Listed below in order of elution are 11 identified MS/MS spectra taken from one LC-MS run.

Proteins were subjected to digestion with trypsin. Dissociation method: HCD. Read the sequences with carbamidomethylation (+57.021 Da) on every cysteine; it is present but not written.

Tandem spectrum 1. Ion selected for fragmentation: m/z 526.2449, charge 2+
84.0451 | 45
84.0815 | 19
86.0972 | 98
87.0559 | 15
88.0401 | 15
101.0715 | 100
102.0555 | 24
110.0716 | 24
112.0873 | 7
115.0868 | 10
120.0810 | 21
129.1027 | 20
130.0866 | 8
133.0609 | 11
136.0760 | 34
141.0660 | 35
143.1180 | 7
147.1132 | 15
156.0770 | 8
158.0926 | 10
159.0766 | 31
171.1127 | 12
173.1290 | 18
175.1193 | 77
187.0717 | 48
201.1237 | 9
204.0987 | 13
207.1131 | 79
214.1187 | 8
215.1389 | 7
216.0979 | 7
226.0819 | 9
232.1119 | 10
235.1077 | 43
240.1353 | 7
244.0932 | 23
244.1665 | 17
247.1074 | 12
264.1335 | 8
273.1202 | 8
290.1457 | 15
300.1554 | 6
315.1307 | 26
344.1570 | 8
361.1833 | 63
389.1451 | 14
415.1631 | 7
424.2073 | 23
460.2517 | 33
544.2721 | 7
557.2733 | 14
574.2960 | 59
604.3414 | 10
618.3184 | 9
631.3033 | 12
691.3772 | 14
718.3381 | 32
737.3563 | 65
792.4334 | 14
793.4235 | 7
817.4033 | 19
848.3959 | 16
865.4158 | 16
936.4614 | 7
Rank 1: ADQYNVADR
Estimated confidence: 99%
PTMs: none | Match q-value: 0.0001 | Stretches of unproven order: A1-D2
Labelled peaks: {"175.1193": "y1+", "290.1457": "y2+", "361.1833": "y3+", "460.2517": "y4+", "574.2960": "y5+", "737.3563": "y6+", "865.4158": "y7+", "187.0717": "b2+", "315.1307": "b3+", "158.0926": "y1-NH3+", "273.1202": "y2-NH3+", "344.1570": "y3-NH3+", "557.2733": "y5-NH3+", "848.3959": "y7-NH3+", "424.2073": "y7-H2O++", "159.0766": "a2+", "84.0451": "imm. Q-NH3", "87.0559": "imm. N", "88.0401": "imm. D", "101.0715": "imm. Q", "112.0873": "imm. R-NH3", "136.0760": "imm. Y"}
Apparently also in the isolation window: SFVSSGENPK/2 at m/z 526.26, with y1+ 147.1132, b2+ 235.1077, y2+ 244.1665, y5+ 544.2721, y6+ 631.3033, y7+ 718.3381, y8+ 817.4033

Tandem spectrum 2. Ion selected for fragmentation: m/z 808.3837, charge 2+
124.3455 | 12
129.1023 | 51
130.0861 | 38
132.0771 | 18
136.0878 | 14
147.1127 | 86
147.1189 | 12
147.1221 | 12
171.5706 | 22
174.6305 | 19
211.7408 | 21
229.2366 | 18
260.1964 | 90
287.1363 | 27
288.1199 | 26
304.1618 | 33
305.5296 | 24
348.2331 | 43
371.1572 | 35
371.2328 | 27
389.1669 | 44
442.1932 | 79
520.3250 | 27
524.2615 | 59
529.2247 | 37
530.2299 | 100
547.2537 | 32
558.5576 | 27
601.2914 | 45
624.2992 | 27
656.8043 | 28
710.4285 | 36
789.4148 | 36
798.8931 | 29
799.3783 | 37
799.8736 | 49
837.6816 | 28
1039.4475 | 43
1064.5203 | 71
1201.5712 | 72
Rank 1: ATNQHGSDEVSTELK
Estimated confidence: 90%
PTMs: none | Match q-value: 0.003 | Stretches of unproven order: A1-N3, G6-V10, S11-E13
Labelled peaks: {"147.1127": "y1+", "260.1964": "y2+", "1064.5203": "y10+", "1201.5712": "y11+", "601.2914": "y11++", "287.1363": "b3+", "1039.4475": "b10+", "129.1023": "y1-H2O+", "130.0861": "y1-NH3+", "371.2328": "y3-H2O+", "656.8043": "y12-NH3++", "799.3783": "prec-H2O++", "799.8736": "prec-NH3++"}

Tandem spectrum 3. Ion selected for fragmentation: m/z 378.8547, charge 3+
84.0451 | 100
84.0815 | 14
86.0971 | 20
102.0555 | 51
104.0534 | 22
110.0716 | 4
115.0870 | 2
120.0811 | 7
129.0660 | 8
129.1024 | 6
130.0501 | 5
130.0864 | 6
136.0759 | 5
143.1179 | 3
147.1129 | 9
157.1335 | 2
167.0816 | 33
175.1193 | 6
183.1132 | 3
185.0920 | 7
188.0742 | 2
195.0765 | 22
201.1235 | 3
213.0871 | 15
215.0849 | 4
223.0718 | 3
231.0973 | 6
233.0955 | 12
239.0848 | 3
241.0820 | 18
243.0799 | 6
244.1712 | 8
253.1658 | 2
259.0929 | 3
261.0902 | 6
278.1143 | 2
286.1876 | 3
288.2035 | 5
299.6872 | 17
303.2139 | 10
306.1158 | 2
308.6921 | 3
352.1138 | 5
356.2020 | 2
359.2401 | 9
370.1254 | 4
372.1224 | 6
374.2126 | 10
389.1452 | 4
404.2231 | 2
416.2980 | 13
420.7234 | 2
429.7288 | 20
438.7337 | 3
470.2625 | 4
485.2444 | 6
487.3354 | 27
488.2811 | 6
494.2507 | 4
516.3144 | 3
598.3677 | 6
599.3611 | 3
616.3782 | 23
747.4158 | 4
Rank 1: EEEMEALRK
Estimated confidence: 99%
PTMs: none | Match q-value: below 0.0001 | Stretches of unproven order: none
Labelled peaks: {"147.1129": "y1+", "303.2139": "y2+", "416.2980": "y3+", "487.3354": "y4+", "244.1712": "y4++", "616.3782": "y5+", "308.6921": "y5++", "747.4158": "y6+", "374.2126": "y6++", "438.7337": "y7++", "259.0929": "b2+", "129.1024": "y1-H2O+", "130.0864": "y1-NH3+", "286.1876": "y2-NH3+", "598.3677": "y5-H2O+", "299.6872": "y5-H2O++", "429.7288": "y7-H2O++", "494.2507": "y8-H2O++", "241.0820": "b2-H2O+", "370.1254": "b3-H2O+", "102.0555": "a1+", "231.0973": "a2+", "233.0955": "internal-EM-CO", "243.0799": "internal-EM-H2O", "261.0902": "internal-EM", "84.0451": "imm. E-H2O", "84.0815": "imm. K-NH3", "86.0971": "imm. L/I", "104.0534": "imm. M"}

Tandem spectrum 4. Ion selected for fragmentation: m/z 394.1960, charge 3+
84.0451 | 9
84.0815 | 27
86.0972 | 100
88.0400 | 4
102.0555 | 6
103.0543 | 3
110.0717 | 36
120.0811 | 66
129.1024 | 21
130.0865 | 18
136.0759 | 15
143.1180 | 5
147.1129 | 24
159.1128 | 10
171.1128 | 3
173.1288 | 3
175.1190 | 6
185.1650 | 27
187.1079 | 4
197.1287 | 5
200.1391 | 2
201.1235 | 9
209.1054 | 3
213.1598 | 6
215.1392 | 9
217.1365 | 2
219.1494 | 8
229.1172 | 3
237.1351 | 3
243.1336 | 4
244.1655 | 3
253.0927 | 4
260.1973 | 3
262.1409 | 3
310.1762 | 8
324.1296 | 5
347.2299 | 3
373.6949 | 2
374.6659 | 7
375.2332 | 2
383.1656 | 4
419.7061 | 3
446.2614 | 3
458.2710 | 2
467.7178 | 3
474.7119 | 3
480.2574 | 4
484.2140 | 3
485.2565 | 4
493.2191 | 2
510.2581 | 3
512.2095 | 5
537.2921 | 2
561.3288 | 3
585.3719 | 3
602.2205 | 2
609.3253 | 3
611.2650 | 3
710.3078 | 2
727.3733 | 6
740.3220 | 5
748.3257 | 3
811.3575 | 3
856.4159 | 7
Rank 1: FVSVHDAYDK
Estimated confidence: 90%
PTMs: none | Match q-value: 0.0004 | Stretches of unproven order: F1-V2, S3-V4, D6-Y8
Labelled peaks: {"147.1129": "y1+", "262.1409": "y2+", "611.2650": "y5+", "748.3257": "y6+", "374.6659": "y6++", "467.7178": "y8++", "129.1024": "y1-H2O+", "130.0865": "y1-NH3+", "219.1494": "a2+", "324.1296": "internal-HDA", "84.0815": "imm. K-NH3", "88.0400": "imm. D", "110.0717": "imm. H", "120.0811": "imm. F", "136.0759": "imm. Y"}

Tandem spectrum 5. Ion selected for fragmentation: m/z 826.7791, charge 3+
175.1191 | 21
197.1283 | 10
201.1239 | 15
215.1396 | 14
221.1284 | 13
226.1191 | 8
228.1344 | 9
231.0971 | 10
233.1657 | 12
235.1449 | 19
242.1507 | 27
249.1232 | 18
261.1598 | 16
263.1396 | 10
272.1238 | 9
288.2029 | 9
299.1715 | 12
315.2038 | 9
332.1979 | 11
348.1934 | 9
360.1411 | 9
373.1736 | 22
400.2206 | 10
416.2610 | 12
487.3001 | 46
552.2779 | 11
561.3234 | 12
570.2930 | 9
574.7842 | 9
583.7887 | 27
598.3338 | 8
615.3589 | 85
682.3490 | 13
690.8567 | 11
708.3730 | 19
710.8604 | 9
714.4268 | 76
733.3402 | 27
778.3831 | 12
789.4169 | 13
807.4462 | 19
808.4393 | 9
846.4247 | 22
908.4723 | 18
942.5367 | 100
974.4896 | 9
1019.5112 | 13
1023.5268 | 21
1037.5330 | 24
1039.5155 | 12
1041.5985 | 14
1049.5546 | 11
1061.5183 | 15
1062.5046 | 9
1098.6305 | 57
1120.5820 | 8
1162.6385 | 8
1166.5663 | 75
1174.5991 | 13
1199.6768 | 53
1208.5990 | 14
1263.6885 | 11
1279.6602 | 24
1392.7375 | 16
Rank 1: LQVEHTVTEEITGVDLVQAQIR
Estimated confidence: 99%
PTMs: none | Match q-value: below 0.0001 | Stretches of unproven order: L1-Q2, V3-T6, T8-E9, D15-L16
Labelled peaks: {"175.1191": "y1+", "288.2029": "y2+", "416.2610": "y3+", "487.3001": "y4+", "615.3589": "y5+", "714.4268": "y6+", "942.5367": "y8+", "1041.5985": "y9+", "1098.6305": "y10+", "1199.6768": "y11+", "242.1507": "b2+", "708.3730": "b6+", "807.4462": "b7+", "1037.5330": "b9+", "1166.5663": "b10+", "583.7887": "b10++", "1279.6602": "b11+", "690.8567": "b12++", "598.3338": "y5-NH3+", "1174.5991": "y21-NH3++", "789.4169": "b7-H2O+", "1019.5112": "b9-H2O+", "574.7842": "b10-H2O++", "682.3490": "b12-NH3++", "710.8604": "b13-NH3++", "1023.5268": "b19-NH3++", "197.1283": "internal-IT-H2O", "201.1239": "internal-TV", "215.1396": "internal-IT", "228.1344": "internal-QV", "231.0971": "internal-TE", "272.1238": "internal-GVD", "360.1411": "internal-TEE", "373.1736": "internal-TGVD"}
Apparently also in the isolation window: VAQTPQQAQQQVLSQIGNMAGQR/3 at m/z 827.76, with b3+ 299.1715, b4+ 400.2206, y7+ 733.3402, y8+ 846.4247, y9+ 974.4896, y10+ 1061.5183, b11+ 1208.5990

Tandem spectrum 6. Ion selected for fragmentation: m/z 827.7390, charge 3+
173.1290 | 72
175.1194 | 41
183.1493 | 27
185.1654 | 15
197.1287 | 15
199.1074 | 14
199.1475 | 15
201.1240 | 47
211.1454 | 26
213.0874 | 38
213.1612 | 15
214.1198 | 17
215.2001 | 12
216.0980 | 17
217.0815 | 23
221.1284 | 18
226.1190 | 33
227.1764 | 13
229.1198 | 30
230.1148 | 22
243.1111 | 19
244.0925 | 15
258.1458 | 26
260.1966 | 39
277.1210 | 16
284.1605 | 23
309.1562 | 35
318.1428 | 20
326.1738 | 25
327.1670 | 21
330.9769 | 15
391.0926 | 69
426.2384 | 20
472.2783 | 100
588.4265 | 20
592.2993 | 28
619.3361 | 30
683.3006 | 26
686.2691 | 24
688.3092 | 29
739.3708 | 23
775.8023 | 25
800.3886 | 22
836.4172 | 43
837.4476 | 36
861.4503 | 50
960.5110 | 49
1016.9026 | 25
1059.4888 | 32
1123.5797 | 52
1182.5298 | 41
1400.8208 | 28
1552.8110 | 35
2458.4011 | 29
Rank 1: TVCDDLPQTVTQYVNQFPDLK
Estimated confidence: 90%
PTMs: only the fixed ones | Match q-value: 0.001 | Stretches of unproven order: T1-V2, C3-Q8, T9-Q12, N15-Q16, P18-D19, L20-K21
Labelled peaks: {"260.1966": "y2+", "472.2783": "y4+", "619.3361": "y5+", "861.4503": "y7+", "960.5110": "y8+", "1123.5797": "y9+", "1552.8110": "y13+", "201.1240": "b2+", "173.1290": "a2+", "309.1562": "internal-PQT-H2O", "326.1738": "internal-DLP", "327.1670": "internal-PQT", "391.0926": "internal-CDD", "426.2384": "internal-PQTV"}

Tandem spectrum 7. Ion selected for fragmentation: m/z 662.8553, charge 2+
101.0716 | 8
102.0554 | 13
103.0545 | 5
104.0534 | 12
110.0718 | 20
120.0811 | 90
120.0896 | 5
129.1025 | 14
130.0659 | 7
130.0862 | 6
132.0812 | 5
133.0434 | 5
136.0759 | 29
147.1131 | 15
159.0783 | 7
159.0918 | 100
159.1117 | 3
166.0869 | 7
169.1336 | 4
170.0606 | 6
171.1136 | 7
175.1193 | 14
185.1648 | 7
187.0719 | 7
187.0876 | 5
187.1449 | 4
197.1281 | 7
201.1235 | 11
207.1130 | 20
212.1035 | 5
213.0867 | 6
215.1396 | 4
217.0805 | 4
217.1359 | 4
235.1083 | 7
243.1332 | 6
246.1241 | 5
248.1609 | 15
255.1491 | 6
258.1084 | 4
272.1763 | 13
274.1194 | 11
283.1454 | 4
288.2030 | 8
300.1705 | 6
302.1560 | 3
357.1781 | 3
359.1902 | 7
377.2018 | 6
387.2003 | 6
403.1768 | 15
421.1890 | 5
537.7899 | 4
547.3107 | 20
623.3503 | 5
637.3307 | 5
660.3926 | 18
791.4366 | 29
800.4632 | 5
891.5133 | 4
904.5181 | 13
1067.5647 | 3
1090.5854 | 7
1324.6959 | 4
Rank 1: FSWLMLGLETK
Estimated confidence: 99%
PTMs: none | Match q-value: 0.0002 | Stretches of unproven order: F1-S2, G7-L8
Labelled peaks: {"147.1131": "y1+", "248.1609": "y2+", "377.2018": "y3+", "547.3107": "y5+", "660.3926": "y6+", "791.4366": "y7+", "904.5181": "y8+", "1090.5854": "y9+", "235.1083": "b2+", "421.1890": "b3+", "129.1025": "y1-H2O+", "130.0862": "y1-NH3+", "359.1902": "y3-H2O+", "403.1768": "b3-H2O+", "207.1130": "a2+", "1324.6959": "prec+", "171.1136": "internal-LG", "215.1396": "internal-LE-CO", "243.1332": "internal-LE", "246.1241": "internal-SW-CO", "272.1763": "internal-WL-CO", "274.1194": "internal-SW", "300.1705": "internal-WL", "302.1560": "internal-MLG", "387.2003": "internal-SWL", "102.0554": "imm. E", "104.0534": "imm. M", "120.0811": "imm. F", "159.0918": "imm. W"}

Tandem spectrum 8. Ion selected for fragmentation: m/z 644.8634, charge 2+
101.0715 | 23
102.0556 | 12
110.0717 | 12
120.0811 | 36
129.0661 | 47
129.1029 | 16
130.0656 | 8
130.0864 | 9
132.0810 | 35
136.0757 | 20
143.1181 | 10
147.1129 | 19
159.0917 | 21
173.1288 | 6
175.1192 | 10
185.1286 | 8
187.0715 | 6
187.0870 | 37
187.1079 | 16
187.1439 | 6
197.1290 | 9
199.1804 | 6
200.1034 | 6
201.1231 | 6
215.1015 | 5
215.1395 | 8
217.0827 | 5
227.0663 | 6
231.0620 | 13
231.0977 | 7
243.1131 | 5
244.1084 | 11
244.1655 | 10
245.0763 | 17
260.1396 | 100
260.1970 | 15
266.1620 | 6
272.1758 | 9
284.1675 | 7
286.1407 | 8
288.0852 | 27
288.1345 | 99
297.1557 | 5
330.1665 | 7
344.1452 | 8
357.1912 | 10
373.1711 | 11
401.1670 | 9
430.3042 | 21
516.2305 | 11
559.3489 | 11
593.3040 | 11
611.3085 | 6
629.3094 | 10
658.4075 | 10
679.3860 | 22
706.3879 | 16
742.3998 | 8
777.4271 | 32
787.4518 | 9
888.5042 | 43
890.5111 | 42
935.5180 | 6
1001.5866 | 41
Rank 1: TWITEVEGILK
Estimated confidence: 99%
PTMs: none | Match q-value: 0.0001 | Stretches of unproven order: T1-W2, G8-I9
Labelled peaks: {"147.1129": "y1+", "260.1970": "y2+", "430.3042": "y4+", "559.3489": "y5+", "658.4075": "y6+", "787.4518": "y7+", "888.5042": "y8+", "1001.5866": "y9+", "288.1345": "b2+", "129.1029": "y1-H2O+", "130.0864": "y1-NH3+", "260.1396": "a2+", "286.1407": "internal-VEG", "330.1665": "internal-TEV", "102.0556": "imm. E", "159.0917": "imm. W"}
Apparently also in the isolation window: DDGIIALAEAFR/2 at m/z 645.84, with y1+ 175.1192, b2+ 231.0620, b3+ 288.0852, b4+ 401.1670, y5+ 593.3040, y6+ 706.3879, y7+ 777.4271, y8+ 890.5111

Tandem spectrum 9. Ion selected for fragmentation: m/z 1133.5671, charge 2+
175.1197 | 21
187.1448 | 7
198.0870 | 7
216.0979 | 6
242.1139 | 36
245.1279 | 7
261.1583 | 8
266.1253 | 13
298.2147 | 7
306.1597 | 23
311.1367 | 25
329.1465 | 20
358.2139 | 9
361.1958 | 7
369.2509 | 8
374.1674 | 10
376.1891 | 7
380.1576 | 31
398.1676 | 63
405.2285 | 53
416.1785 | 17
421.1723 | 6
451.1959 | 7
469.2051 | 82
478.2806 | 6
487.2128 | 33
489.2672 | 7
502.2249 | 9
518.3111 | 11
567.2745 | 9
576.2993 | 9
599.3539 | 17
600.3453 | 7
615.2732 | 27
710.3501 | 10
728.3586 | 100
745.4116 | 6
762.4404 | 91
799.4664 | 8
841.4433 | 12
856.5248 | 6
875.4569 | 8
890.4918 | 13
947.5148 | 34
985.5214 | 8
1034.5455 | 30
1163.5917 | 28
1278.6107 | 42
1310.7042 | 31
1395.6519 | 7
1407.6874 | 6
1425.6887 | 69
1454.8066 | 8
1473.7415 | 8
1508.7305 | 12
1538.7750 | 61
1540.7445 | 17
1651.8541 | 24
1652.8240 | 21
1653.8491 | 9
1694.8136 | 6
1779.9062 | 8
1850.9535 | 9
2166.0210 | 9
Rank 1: [Acetyl]-AQSSAQLLFDESGQPFIVMR
Estimated confidence: 99%
PTMs: acetylation on the N-terminus | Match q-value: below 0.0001 | Stretches of unproven order: A1-Q2, P15-F16
Labelled peaks: {"175.1197": "y1+", "306.1597": "y2+", "405.2285": "y3+", "518.3111": "y4+", "762.4404": "y6+", "890.4918": "y7+", "947.5148": "y8+", "1034.5455": "y9+", "1163.5917": "y10+", "1278.6107": "y11+", "1425.6887": "y12+", "1538.7750": "y13+", "1651.8541": "y14+", "1779.9062": "y15+", "1850.9535": "y16+", "242.1139": "b2+", "329.1465": "b3+", "416.1785": "b4+", "487.2128": "b5+", "615.2732": "b6+", "728.3586": "b7+", "841.4433": "b8+", "745.4116": "y6-NH3+", "1407.6874": "y12-H2O+", "311.1367": "b3-H2O+", "398.1676": "b4-H2O+", "469.2051": "b5-H2O+", "710.3501": "b7-H2O+", "198.0870": "internal-QS-H2O", "216.0979": "internal-QS", "245.1279": "internal-PF", "261.1583": "internal-LF", "358.2139": "internal-PFI", "374.1674": "internal-QSSA", "376.1891": "internal-LFD"}

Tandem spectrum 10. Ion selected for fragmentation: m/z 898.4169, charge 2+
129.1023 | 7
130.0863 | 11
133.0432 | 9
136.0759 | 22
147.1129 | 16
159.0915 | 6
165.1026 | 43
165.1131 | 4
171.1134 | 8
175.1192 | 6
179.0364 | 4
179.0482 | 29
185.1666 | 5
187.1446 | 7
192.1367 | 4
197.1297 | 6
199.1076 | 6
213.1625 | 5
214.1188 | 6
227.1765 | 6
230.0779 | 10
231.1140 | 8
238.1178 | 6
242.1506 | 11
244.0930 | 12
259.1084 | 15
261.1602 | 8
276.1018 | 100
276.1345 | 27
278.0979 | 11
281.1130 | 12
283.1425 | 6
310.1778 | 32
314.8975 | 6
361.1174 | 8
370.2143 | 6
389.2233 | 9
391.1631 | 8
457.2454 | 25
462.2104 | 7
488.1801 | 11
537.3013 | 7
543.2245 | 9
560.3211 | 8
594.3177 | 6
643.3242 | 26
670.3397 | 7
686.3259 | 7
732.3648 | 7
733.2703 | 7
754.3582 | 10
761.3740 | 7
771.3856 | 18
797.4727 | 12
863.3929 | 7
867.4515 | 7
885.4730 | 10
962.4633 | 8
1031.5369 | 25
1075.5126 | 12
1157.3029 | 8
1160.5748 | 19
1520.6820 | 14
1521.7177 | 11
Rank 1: FQDNMEFLQWFYK
Estimated confidence: 99%
PTMs: none | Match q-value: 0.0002 | Stretches of unproven order: F1-Q2, N4-M5, F7-L8
Labelled peaks: {"147.1129": "y1+", "310.1778": "y2+", "457.2454": "y3+", "643.3242": "y4+", "771.3856": "y5+", "1031.5369": "y7+", "1160.5748": "y8+", "1520.6820": "y11+", "276.1345": "b2+", "391.1631": "b3+", "129.1023": "y1-H2O+", "130.0863": "y1-NH3+", "754.3582": "y5-NH3+", "867.4515": "y6-NH3+", "259.1084": "b2-NH3+", "488.1801": "b4-NH3+", "361.1174": "internal-DNM", "136.0759": "imm. Y", "159.0915": "imm. W"}

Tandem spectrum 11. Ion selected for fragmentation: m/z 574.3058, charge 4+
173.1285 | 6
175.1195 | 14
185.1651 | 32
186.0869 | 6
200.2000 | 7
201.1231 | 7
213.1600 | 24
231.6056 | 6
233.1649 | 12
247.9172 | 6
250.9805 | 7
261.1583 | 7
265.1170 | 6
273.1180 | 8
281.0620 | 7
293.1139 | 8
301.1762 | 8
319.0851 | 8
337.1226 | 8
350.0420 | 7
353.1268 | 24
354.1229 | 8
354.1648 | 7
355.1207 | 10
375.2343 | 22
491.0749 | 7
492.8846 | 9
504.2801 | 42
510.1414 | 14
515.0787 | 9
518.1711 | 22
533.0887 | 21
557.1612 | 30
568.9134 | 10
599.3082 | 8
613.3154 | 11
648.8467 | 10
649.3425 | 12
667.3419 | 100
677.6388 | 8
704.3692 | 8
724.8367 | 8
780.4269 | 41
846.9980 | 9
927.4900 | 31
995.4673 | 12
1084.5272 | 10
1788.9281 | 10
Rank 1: VLAQGIHFSASNAAFLYETVR
Estimated confidence: 90%
PTMs: none | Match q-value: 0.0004 | Stretches of unproven order: V1-L2, A3-N12, T19-V20
Labelled peaks: {"175.1195": "y1+", "375.2343": "y3+", "504.2801": "y4+", "667.3419": "y5+", "780.4269": "y6+", "927.4900": "y7+", "213.1600": "b2+", "613.3154": "b12++", "648.8467": "b13++", "649.3425": "y5-H2O+", "185.1651": "a2+", "173.1285": "internal-TV-CO", "186.0869": "internal-QG", "201.1231": "internal-TV", "233.1649": "internal-FL-CO", "261.1583": "internal-FL", "265.1170": "internal-YE-CO", "273.1180": "internal-ASN", "293.1139": "internal-YE"}